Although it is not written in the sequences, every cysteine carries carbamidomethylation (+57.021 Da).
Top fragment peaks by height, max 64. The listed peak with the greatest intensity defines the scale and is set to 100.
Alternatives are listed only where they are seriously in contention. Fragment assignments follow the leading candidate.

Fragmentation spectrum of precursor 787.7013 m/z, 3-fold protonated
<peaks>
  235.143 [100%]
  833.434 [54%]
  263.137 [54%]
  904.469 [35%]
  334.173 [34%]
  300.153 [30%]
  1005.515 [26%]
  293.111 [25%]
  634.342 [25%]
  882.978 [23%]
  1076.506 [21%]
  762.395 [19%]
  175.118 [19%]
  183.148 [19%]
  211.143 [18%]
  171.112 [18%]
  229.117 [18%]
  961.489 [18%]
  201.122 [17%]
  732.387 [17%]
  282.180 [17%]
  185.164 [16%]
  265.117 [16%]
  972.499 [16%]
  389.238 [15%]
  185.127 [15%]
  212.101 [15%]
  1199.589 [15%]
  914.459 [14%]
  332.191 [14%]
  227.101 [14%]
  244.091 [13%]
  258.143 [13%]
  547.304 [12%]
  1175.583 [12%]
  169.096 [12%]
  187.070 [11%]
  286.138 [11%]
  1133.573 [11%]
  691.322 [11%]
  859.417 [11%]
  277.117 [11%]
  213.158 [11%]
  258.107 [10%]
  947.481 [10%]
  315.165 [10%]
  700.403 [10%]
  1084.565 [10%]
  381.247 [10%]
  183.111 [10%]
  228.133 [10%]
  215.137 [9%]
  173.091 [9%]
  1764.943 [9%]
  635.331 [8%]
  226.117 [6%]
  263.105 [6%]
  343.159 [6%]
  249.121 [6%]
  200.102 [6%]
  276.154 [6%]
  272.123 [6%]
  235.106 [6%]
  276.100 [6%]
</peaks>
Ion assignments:
m/z 276.154: y2 +EK
m/z 389.238: y3 +L
m/z 547.304: y5 +SA
m/z 634.342: y6 +S
m/z 762.395: y7 +Q
m/z 833.434: y8 +A
m/z 904.469: y9 +A
m/z 1005.515: y10 +T
m/z 1133.573: y11 +Q
m/z 263.137: b2 +YV
m/z 334.173: b3 +A
m/z 258.143: y2-H2O
m/z 235.143: a2
m/z 300.153: internal ALD
Possible peptides:
#1 YVALDFDQEM[Oxidation]QTAAQSSALEK - 0.99
Modified residues: oxidation on M10; Calculated monoisotopic mass: 2360.0842 Da; Explained intensity: 41%; Source protein: Actin (PANT1444_LOCUS18605, A0A6T7U5C1); Species: Phaeocystis antarctica; Precursor neutral mass: 2360.082 Da; Cleavage: one end was not made by the enzyme; Residues the ladder does not order: Y1-V2, L4-M10, S17-A18, E20-K21

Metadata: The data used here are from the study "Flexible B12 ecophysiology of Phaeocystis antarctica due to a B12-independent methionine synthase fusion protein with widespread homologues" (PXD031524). Source organism: Phaeocystis antarctica. The sample was digested using trypsin. The instrument was Q Exactive.